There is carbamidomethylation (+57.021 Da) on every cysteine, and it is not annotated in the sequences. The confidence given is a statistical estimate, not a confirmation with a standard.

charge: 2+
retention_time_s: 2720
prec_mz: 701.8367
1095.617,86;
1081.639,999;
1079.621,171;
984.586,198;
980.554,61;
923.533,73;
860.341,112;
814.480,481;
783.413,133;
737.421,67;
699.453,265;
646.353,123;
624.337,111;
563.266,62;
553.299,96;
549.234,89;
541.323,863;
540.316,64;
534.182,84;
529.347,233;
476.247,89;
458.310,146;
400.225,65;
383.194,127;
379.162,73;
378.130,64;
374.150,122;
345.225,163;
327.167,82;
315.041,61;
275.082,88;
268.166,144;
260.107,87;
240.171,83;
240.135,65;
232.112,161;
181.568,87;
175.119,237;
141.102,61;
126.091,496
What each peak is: y(1) +R at 175.12, y(4) +ATE at 476.25, y(5) +K[Acetyl] at 646.35, y(6) +H at 783.41, b(6)++ at 379.16, immonium K(ac)-NH3 at 126.09
Peptide: [Acetyl]-SFDDLHK[Acetyl]ATER - very likely
PTMs: acetylation on the N-terminus and acetylation on K7; Molecular formula: C60H91N17O22; Error: +4.6 ppm; Intensity explained: 17%; Bond coverage: 4 of 10; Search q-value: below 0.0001; Protein: Glucokinase-1 (GLK1, P17709); Precursor neutral mass: 1401.659 Da

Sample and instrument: Sample organism: Saccharomyces cerevisiae. The study measures how much alanine is wrongly incorporated into yeast proteins when cells express one of 57 alanine tRNAs with altered anticodons. Each strain carries a single-copy plasmid with one tRNA variant under doxycycline induction, and the proteome is analysed by LC-MS/MS to detect substitutions of the codon-specified amino acid by alanine. Recorded for this sample: material: cells; medium: medium lacking leucine and uracil. Protease used: trypsin. Measured on Orbitrap Eclipse (HCD).